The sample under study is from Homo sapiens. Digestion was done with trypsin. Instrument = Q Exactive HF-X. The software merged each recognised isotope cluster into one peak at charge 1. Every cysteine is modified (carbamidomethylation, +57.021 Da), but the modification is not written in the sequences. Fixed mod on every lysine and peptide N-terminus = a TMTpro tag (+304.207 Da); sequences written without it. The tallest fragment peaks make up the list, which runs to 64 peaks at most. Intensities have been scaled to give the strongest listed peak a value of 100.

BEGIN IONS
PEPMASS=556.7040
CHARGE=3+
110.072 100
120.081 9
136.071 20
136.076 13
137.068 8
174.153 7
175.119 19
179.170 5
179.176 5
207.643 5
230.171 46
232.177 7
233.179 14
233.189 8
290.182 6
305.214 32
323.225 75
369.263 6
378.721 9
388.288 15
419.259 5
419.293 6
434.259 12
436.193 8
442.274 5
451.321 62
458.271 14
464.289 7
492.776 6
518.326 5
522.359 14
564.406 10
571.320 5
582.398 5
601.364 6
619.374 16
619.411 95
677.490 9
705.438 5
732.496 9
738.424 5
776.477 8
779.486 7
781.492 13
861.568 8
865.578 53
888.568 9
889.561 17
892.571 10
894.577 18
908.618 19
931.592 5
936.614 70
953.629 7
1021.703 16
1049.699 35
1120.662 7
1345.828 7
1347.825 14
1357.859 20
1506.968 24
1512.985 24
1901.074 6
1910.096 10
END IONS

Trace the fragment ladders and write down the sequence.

The precursor is at m/z 556.7040, its charge is 3+, and its neutral mass is 1667.090 Da.

Beginning at water plus a proton (19.018), read the y ions from the C-terminus:
y1 451.321: +432.303 = K(+304.21)
y2 522.359: +71.038 = A
y3 619.411: +97.052 = P
y4 732.496: +113.085 = L/I
y(n) 931.592: +199.096 = perhaps A + Q (order unknown)
Final y -> MH+: 736.51 = K(+304.21) with the terminal +304.21

Series: b; read from: N-terminus; start: a proton (1.007):
b(n) 865.578: +864.571 = perhaps K(+304.21) + Q, after taking off the terminal +304.21 (order unknown)
b(n) 936.614: +71.036 = A
b(n) 1049.699: +113.085 = L/I
From the last b ion up to MH+ less water: 600.39 = an unresolved gap

Across the two ladders, b 865.578 to the complement of y 931.592: 128.07 = perhaps Q, or A + G (order unknown)

Result: K[128.07 Da]ALPAK, incomplete where a mass is shown. Any L could be I.

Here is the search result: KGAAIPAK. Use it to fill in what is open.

128.07: GA, 128.059 by calculation
Peptide mass: 1667.092 Da (calculated).

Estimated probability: 0.99
Fragment ions:
* 451.321 = y1
* 522.359 = y2
* 619.411 = y3
* 732.496 = y4
* 931.592 = y7
* 369.263 = b1++
* 865.578 = b3
* 936.614 = b4
* 1049.699 = b5
* 908.618 = a4
* 1021.703 = a5
* 305.214 = cleaved tag